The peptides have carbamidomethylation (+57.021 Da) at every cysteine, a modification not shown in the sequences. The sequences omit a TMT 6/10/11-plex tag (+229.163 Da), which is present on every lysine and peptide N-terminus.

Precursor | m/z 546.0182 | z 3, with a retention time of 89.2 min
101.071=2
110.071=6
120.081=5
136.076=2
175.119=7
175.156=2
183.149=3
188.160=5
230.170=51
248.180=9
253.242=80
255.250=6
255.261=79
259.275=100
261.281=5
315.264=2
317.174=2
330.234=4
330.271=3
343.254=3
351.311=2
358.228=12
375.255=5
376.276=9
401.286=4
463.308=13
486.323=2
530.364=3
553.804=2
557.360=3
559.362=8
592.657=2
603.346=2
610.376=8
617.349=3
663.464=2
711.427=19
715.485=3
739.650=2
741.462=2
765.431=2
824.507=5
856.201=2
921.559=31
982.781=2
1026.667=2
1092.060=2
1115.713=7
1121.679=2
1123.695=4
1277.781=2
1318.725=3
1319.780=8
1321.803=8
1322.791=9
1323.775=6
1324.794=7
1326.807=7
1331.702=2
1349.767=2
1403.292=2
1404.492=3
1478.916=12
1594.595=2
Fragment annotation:
| m/z | ion |
|---|---|
| 230.170 | whole tag |
| 921.559 | y(6) |
| 711.427 | y(4) |
| 463.308 | y(2) |
| 358.228 | b(1) |
| 376.276 | y(1) |
| 610.376 | y(3) |
| 120.081 | imm F |
| 824.507 | y(5) |
| 330.234 | a(1) |
| 715.485 | b(2) |
| 1026.667 | b(5) |
| 101.071 | imm Q |
Best candidate: QKPITFSK
Confidence: very high, 99%
Competing matches: none
Formula: C68[13C]12H133N14[15N]3O18; Calculated mass: 1635.0328 Da; Explained intensity: 27%; Backbone bonds with an ion: 7 of 7; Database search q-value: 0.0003; Residues whose order the peaks leave open: none

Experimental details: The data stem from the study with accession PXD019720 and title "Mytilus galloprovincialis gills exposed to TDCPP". Taxonomy: Mytilus galloprovincialis. Cleavage enzyme: trypsin. The mass spectrometer was LTQ Orbitrap Elite.